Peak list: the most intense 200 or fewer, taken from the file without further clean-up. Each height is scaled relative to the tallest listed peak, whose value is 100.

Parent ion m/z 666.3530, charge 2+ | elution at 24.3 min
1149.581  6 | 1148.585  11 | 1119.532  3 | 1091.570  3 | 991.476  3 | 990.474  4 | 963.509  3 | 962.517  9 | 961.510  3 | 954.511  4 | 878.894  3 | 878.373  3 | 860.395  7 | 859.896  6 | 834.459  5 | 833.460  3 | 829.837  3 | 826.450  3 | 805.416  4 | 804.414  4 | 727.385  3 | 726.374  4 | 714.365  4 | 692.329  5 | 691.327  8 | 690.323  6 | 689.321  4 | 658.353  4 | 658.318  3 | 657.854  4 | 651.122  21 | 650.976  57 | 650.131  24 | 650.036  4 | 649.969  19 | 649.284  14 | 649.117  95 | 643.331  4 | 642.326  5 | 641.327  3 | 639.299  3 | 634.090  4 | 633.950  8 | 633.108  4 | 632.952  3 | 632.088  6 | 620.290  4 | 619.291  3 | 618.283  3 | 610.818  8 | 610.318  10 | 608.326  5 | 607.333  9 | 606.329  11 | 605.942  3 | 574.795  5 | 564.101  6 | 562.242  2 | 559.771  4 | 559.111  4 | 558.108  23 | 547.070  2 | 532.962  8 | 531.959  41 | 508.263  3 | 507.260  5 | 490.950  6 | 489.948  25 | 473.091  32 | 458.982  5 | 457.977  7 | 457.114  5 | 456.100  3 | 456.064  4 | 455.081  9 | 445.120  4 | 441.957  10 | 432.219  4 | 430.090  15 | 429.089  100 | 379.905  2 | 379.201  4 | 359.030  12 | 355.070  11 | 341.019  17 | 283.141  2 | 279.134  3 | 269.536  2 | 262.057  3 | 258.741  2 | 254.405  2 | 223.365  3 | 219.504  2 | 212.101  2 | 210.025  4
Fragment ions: y3 379.201; y4 507.260; y5 606.329; y7 833.460; y8 961.510; b7 726.374; y4 13C 508.263; y5 13C 607.333
Top hit: IAGEQNIVQTMK
Certainty: probable
Lower-ranked matches: nothing close
Mods: none; Mass error: -0.0 ppm; Bonds covered: 5 of 11; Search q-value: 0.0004; Organism: Staphylococcus aureus; Residues whose order the peaks leave open: I1-E4, N6-I7, T10-K12

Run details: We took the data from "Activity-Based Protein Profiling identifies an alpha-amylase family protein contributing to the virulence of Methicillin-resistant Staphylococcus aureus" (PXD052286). The biological material was derived from Staphylococcus aureus. Recorded for this sample: strain: USA300 JE2; material: cells; medium: tryptic soy agar with 100 mM MgCl2; time: 24 h growth; extract: streptavidin enrichment of probe-labelled proteins. Protein digestion was performed with trypsin. Acquisition details: instrument LTQ Orbitrap, fragmentation CID.